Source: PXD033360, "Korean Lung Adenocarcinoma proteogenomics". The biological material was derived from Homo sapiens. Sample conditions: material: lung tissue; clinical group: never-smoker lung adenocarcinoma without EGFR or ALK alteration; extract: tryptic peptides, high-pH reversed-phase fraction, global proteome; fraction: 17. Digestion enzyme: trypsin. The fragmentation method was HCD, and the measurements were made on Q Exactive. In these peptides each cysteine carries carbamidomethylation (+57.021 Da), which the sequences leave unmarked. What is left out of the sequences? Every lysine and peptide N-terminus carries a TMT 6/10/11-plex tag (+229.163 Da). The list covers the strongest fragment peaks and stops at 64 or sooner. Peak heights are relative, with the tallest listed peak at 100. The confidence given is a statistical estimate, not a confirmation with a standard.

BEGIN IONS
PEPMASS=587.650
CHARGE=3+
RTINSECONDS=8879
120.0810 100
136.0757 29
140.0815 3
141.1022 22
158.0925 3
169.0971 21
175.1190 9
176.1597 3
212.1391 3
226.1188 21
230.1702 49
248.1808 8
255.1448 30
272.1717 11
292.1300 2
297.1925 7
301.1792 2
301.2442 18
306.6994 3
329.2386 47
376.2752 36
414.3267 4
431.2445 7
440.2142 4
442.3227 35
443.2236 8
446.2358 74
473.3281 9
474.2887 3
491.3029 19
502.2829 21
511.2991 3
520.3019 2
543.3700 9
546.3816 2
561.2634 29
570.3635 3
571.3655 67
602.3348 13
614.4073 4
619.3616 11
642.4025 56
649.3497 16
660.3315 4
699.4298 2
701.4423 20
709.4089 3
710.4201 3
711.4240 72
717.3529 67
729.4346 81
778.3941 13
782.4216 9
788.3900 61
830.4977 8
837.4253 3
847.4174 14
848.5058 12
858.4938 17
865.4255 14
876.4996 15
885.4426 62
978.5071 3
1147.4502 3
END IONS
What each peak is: 175.1190: y1, 272.1717: y2, 446.2358: y4, 561.2634: y5, 660.3315: y6, 717.3529: y7, 788.3900: y8, 885.4426: y9, 443.2236: y9^2+, 329.2386: b1, 442.3227: b2, 571.3655: b3, 642.4025: b4, 729.4346: b5, 876.4996: b6, 158.0925: y1-NH3, 255.1448: y2-NH3, 711.4240: b5-H2O, 858.4938: b6-H2O, 301.2442: a1, 414.3267: a2, 543.3700: a3, 614.4073: a4, 701.4423: a5, 848.5058: a6, 141.1022: int PA-CO, 169.0971: int PA, 226.1188: int PAG, 440.2142: int PAGVD, 120.0810: Imm-F, 230.1702: cleaved tag
Putative peptide: VIEASFPAGVDSSPR
Chance of being right: 0.99
Modified residues: only the fixed ones
Calculated mass: 1759.9308 Da
Cleavages seen: 13 of 14
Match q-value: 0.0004
Source protein: Carbonic anhydrase 9 (CA9, Q16790)
Location: 385-399
Species: Homo sapiens
Precursor neutral mass: 1759.928 Da